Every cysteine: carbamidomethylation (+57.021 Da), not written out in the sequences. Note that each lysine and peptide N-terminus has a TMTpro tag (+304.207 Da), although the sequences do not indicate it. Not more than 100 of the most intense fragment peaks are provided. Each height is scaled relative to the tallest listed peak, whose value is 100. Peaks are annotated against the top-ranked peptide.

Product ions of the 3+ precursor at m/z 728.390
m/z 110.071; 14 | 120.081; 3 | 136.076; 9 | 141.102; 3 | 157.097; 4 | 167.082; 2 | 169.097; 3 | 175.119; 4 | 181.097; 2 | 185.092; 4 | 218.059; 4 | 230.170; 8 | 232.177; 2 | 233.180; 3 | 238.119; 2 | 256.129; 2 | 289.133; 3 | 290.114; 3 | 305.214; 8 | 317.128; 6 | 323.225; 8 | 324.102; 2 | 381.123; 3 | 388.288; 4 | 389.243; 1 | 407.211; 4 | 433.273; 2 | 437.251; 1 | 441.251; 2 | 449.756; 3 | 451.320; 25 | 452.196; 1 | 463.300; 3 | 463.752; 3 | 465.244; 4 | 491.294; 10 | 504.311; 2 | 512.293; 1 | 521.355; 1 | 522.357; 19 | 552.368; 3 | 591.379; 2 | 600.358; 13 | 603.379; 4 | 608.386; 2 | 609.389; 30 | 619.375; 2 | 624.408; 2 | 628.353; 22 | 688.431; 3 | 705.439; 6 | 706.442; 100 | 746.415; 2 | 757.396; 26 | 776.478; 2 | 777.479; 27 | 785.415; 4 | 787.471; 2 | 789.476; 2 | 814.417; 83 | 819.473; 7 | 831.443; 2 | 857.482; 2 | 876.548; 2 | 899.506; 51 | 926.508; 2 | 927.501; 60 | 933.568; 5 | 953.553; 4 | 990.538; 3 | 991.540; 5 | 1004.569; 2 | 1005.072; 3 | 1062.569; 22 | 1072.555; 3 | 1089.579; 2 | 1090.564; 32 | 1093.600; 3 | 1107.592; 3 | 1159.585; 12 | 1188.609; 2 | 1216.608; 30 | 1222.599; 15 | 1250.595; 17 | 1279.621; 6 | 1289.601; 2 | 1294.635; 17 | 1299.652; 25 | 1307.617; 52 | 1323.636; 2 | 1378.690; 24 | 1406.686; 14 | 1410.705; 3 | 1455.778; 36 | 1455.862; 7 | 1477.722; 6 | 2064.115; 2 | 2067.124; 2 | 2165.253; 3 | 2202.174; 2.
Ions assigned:
451.320 y1+ +K
522.357 y2+ +A
609.389 y3+ +S
706.442 y4+ +P
777.479 y5+ +A
389.243 y5++
876.548 y6+ +V
933.568 y7+ +G
1093.600 y8+ +C
491.294 b1+ +W
628.353 b2+ +H
757.396 b3+ +E
814.417 b4+ +G
927.501 b5+ +L
1090.564 b6+ +Y
1250.595 b7+ +C
1307.617 b8+ +G
1406.686 b9+ +V
1477.722 b10+ +A
591.379 y3-H2O+
688.431 y4-H2O+
1072.555 b6-H2O+
1289.601 b8-H2O+
463.300 a1+
600.358 a2+
899.506 a5+
1062.569 a6+
1222.599 a7+
1279.621 a8+
1378.690 a9+
141.102 AP-CO internal
157.097 GV internal
167.082 PS-H2O internal
169.097 AP internal
185.092 PS internal
218.059 CG internal
238.119 APS-H2O internal
256.129 APS internal
317.128 CGV internal
324.102 YC internal
381.123 YCG internal
110.071 immonium H
136.076 immonium Y
305.214 intact tag
Possible sequences:
1) WHEGLYCGVAPSAK 99%
Modifications: only the fixed ones | Chemical formula: C87[13C]14H153N21[15N]4O26S | Matched intensity: 73% | Cleavages seen: 13 of 13 | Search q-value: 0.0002 | Protein: Oxysterol-binding protein (Osbpl6, A6HMH4) | Residues: 797-810 | Precursor neutral mass: 2182.148 Da

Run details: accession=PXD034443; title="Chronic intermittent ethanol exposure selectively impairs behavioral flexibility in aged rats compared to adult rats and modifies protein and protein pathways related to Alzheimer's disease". In terms of species, the sample is from Rattus norvegicus. The sample: material: hippocampus; time: young adult (8 weeks old at start); tmt mix: ethanol gavage and water gavage rats; fraction: 9. The peptides result from digestion with trypsin. Measured on Q Exactive HF.